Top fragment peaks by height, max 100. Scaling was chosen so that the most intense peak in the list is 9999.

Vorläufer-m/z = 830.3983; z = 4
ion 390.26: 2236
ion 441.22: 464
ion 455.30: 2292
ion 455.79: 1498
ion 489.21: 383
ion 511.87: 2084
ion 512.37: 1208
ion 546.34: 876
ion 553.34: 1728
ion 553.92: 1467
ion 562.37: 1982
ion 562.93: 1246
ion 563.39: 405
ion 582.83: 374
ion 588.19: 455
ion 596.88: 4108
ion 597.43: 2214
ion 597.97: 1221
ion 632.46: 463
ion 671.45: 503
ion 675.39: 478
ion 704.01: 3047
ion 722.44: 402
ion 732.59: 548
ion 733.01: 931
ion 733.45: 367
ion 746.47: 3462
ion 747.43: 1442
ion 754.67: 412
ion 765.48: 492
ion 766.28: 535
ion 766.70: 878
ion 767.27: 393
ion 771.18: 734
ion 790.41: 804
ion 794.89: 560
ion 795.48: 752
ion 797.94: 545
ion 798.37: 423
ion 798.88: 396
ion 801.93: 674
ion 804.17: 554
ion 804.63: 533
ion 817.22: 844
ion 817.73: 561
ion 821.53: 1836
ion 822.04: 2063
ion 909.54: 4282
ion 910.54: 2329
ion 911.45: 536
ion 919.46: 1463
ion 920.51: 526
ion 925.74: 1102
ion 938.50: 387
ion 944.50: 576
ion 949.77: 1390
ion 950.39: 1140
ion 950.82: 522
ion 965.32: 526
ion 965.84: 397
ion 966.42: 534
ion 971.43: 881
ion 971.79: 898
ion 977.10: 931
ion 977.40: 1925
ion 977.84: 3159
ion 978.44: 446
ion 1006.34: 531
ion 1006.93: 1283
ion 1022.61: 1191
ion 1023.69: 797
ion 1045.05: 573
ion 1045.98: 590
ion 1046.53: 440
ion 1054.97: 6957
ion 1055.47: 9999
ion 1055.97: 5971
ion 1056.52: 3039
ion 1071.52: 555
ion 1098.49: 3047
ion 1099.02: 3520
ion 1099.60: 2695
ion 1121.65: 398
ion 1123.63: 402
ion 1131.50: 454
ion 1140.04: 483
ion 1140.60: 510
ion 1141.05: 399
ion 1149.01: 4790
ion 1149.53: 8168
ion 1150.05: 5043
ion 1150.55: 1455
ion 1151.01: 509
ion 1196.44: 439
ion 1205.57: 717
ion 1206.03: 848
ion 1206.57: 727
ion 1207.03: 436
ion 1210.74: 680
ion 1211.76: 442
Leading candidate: not identified

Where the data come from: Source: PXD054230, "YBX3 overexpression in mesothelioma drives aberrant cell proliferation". The sample derives from Homo sapiens. Experimental condition: material: cultured cells; mixed conditions: mesothelioma patient-derived cell lines 7T, 8T, 13T and healthy primary control cells. Digestion: trypsin. Mass spectrometer: Orbitrap Fusion Lumos. Fragmentation method: CID. Fragment m/z values are accurate only to about 0.5.